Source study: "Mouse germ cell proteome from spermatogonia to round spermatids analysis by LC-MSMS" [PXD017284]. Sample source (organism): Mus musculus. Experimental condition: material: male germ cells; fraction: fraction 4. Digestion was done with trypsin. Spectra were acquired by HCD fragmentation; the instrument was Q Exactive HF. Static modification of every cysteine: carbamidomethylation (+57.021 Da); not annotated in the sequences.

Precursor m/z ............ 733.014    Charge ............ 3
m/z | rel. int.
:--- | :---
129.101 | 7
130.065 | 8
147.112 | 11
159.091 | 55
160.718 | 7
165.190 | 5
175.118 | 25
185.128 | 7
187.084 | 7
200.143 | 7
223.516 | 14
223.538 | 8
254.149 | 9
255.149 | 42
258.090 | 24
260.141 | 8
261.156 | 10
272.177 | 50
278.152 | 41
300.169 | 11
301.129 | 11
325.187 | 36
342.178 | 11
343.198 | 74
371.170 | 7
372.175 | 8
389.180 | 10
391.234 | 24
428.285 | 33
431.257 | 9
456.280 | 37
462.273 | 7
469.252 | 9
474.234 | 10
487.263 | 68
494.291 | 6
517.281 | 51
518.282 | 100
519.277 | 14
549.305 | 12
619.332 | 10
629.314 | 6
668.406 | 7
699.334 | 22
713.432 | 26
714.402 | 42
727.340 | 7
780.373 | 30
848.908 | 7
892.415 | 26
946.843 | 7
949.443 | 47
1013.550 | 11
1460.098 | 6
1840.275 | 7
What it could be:
#1 WLNSHSGRPSTTSSPDQPSR - 90%
Elemental formula: C91H141N31O33 | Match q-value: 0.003 | Protein match: Phosphatidylinositol-3,5-bisphosphate 3-phosphatase MTMR3 (Mtmr3, Q8K296) | Species: Mus musculus
Ions assigned: y1 at 175.12 | y4 at 487.26 | y6 at 699.33 | y15^2 at 780.37 | y16^2 at 848.91 | y17^2 at 892.42 | y18^2 at 949.44 | b2 at 300.17 | y3-NH3 at 342.18 | y4-H2O at 469.25 | a2 at 272.18 | parent-NH3^3 at 727.34 | imm W at 159.09